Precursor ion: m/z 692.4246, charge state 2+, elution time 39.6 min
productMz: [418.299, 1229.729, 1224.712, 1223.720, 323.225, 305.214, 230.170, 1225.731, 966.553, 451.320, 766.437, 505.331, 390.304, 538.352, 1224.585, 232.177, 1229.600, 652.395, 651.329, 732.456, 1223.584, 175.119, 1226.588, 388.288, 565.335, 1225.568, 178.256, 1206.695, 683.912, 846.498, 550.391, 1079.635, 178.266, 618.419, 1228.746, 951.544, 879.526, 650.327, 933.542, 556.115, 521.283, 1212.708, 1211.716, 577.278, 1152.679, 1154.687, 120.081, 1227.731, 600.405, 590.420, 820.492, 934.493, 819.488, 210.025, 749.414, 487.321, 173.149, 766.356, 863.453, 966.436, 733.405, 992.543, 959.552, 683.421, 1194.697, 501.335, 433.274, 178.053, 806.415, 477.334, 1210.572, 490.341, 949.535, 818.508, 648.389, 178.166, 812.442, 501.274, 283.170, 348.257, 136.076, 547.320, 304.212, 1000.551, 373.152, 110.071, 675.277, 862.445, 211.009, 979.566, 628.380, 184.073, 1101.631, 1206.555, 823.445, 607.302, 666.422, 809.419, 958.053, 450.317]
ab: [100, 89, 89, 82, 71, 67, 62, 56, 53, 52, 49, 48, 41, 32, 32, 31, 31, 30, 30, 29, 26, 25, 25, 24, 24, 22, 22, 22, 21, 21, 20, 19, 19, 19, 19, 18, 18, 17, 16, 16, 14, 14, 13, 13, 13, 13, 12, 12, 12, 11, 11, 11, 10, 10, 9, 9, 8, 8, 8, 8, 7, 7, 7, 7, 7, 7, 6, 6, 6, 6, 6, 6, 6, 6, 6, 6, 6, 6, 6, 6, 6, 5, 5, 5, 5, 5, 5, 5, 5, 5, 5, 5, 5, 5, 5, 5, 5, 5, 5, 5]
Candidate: (tmtpro)-LSINNSK(tmtpro)
Posterior probability: 98%
Also possible: none in contention
PTMs: a TMTpro tag on the N-terminus and a TMTpro tag on K7
Formula: C48[13C]14H108N12[15N]4O18
Theoretical neutral mass: 1382.8379 Da
Explained intensity: 34%
Bonds covered: 6 of 6
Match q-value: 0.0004
Measured neutral mass: 1382.835 Da
Stretches of unproven order: none
Fragment annotation: 451.320 (y1) | 538.352 (y2) | 652.395 (y3) | 766.437 (y4) | 879.526 (y5) | 966.553 (y6) | 418.299 (b1) | 505.331 (b2) | 618.419 (b3) | 732.456 (b4) | 846.498 (b5) | 933.542 (b6) | 749.414 (y4-NH3) | 949.535 (y6-NH3) | 487.321 (b2-H2O) | 600.405 (b3-H2O) | 390.304 (a1) | 477.334 (a2) | 590.420 (a3) | 818.508 (a5) | 683.421 (prec-H2O++) | 683.912 (prec-NH3++) | 305.214 (intact tag)
Further peaks fit a co-eluting peptide: (tmtpro)-LAEDEAFQR (2+), giving 175.119 (y1) | 521.283 (y4) | 650.327 (y5) | 733.405 (b4) | 862.445 (b5)

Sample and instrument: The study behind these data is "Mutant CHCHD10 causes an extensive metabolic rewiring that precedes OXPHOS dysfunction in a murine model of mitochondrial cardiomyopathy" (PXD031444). Species sampled: Mus musculus. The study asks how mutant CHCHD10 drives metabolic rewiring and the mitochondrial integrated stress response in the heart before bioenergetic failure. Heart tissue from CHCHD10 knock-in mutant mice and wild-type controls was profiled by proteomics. Digested with trypsin. For these measurements the instrument was Orbitrap Fusion Lumos and fragmentation was done by HCD.